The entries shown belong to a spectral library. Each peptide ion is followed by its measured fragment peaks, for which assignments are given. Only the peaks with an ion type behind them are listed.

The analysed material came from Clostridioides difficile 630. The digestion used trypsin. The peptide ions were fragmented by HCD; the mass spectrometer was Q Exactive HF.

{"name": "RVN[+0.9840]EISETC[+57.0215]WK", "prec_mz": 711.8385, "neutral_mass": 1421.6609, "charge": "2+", "data": [[1276.564,87,"b(10)"],[1248.571,241,"y(10)-H2O"],[1167.499,64,"y(9)"],[1090.480,342,"b(9)"],[1073.460,62,"b(9)-NH3"],[1062.486,164,"a(9)"],[1052.474,354,"y(8)"],[930.454,156,"b(8)"],[912.445,76,"b(8)-H2O"],[829.413,257,"b(7)"],[810.342,53,"y(6)"],[703.328,211,"prec-NH3(2+)"],[613.327,58,"b(5)"],[594.270,180,"y(4)"],[500.242,55,"b(4)"],[493.224,152,"y(3)"],[371.203,1000,"b(3)"],[333.193,367,"y(2)"],[316.170,49,"y(2)-NH3"],[256.177,171,"b(2)"],[228.183,59,"a(2)"],[159.092,766,"imm(W)"],[147.113,342,"y(1)"],[133.043,165,"imm(C(cam))"],[130.086,206,"y(1)-NH3"],[129.103,301,"y(1)-H2O"]]}
Estimated confidence: very strong

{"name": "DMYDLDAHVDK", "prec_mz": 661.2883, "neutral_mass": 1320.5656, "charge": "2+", "data": [[1075.507,298,"y(9)"],[1057.491,25,"y(9)-H2O"],[912.443,452,"y(8)"],[894.429,44,"y(8)-H2O"],[797.416,270,"y(7)"],[684.331,260,"y(6)"],[569.306,255,"y(5)"],[525.167,52,"b(4)"],[498.268,179,"y(4)"],[437.216,44,"internal-LDAH"],[423.200,96,"internal-DAHV"],[410.140,43,"b(3)"],[361.209,111,"y(3)"],[352.161,60,"internal-HVD"],[324.131,95,"internal-DAH"],[308.172,65,"internal-AHV"],[279.097,124,"internal-YD"],[262.140,122,"y(2)"],[251.103,85,"internal-YD-CO"],[247.075,352,"b(2)"],[237.135,83,"internal-HV"],[229.119,50,"internal-DL"],[229.064,24,"b(2)-H2O"],[219.080,1000,"a(2)"],[209.103,71,"internal-AH"],[201.124,40,"internal-DL-CO"],[147.113,193,"y(1)"],[136.076,876,"imm(Y)"],[130.086,148,"y(1)-NH3"],[129.102,334,"y(1)-H2O"],[110.072,201,"imm(H)"],[104.053,49,"imm(M)"]]}
Estimated confidence: very strong